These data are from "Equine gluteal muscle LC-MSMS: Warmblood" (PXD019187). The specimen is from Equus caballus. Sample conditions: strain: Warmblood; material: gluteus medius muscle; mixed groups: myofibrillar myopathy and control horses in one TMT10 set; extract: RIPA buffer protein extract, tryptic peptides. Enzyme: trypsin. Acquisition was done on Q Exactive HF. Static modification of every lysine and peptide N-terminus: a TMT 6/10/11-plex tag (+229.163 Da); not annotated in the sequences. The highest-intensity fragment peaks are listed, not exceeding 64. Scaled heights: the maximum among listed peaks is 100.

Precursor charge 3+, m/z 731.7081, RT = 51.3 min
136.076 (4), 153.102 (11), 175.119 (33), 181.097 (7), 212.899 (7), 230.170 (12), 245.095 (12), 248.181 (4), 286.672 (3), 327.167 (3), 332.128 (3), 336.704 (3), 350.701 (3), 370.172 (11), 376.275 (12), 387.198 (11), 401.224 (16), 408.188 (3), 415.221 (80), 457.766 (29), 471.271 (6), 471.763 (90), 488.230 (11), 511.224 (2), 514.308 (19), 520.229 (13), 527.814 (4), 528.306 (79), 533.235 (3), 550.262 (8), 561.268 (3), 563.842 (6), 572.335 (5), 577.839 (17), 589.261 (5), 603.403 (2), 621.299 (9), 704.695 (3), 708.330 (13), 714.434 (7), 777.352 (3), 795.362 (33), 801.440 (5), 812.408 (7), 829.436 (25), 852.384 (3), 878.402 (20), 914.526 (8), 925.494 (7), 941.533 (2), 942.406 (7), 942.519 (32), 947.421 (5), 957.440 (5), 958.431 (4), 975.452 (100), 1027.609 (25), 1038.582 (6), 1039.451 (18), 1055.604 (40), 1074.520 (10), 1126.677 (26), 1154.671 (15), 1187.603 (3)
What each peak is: 136.076 = Y immonium; 175.119 = y_1; 230.170 = whole tag; 245.095 = internal PM[Oxidation]; 286.672 = b_3^2; 332.128 = internal PM[Oxidation]S; 350.701 = b_4^2; 370.172 = y_3-NH3; 387.198 = y_3; 415.221 = b_5^2; 471.763 = b_6^2; 488.230 = y_9-CH4SO^2; 511.224 = y_9-H2O^2; 520.229 = y_9^2; 528.306 = b_7^2; 533.235 = y_4-NH3; 550.262 = y_4; 572.335 = b_3; 577.839 = b_8^2; 621.299 = y_5; 708.330 = y_6; 777.352 = y_7-H2O; 795.362 = y_7; 801.440 = a_5; 812.408 = b_5-NH3; 829.436 = b_5; 878.402 = y_8-CH4SO; 914.526 = a_6; 925.494 = b_6-NH3; 942.406 = y_8; 942.519 = b_6; 975.452 = y_9-CH4SO; 1027.609 = a_7; 1038.582 = b_7-NH3; 1039.451 = y_9; 1055.604 = b_7; 1074.520 = y_10-CH4SO; 1126.677 = a_8; 1154.671 = b_8; 1187.603 = y_11-CH4SO
Best candidate: RGEQELLVPM[Oxidation]SSAYPDR
Probability correct: 99%
Mods: oxidation on M10
Formula: C91[13C]4H154N25[15N]O31S
Theoretical neutral mass: 2192.1099 Da
Mass error: -3.4 ppm
Bonds covered: 13 of 16
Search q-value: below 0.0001
Species: Equus caballus